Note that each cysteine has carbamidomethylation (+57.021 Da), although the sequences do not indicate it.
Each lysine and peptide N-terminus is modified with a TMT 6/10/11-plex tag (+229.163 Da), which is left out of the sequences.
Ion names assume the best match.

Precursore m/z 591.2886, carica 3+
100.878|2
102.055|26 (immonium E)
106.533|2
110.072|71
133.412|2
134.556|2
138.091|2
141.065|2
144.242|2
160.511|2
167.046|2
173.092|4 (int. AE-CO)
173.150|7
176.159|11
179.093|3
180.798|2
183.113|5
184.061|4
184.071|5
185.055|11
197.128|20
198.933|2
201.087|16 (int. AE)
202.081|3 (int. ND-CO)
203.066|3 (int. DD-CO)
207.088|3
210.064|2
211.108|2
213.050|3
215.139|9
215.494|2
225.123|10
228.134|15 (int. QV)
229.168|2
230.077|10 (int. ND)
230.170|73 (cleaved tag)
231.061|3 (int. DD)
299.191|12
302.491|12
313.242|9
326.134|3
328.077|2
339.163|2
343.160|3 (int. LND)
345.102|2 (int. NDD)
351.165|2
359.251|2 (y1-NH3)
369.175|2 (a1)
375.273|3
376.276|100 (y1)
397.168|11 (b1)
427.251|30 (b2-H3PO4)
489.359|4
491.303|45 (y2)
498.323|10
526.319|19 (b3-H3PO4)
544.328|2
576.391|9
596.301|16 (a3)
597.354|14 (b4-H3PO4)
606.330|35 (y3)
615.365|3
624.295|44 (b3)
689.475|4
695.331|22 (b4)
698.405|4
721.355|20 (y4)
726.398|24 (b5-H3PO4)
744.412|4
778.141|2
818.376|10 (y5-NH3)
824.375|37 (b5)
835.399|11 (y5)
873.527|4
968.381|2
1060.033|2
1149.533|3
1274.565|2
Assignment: S[Phospho]QVAELNDDDK (prob. 99%)
Modified residues: phosphorylation on S1; Elemental formula: C65[13C]8H121N16[15N]2O30P; Precursor error: -0.2 ppm; Explained intensity: 67%; Protein match: MKI67 FHA domain-interacting nucleolar phosphoprotein (NIFK, Q9BYG3); Residues: 247-257; Organism: Homo sapiens; Observed mass: 1770.844 Da; Residues the ladder does not order: Q2-V3

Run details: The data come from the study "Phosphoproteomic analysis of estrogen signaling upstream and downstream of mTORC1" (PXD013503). The sample derives from Homo sapiens. The sample: strain: MCF-7; material: cells; mixed conditions: estrogen; estrogen plus rapamycin. Instrument used: Q Exactive.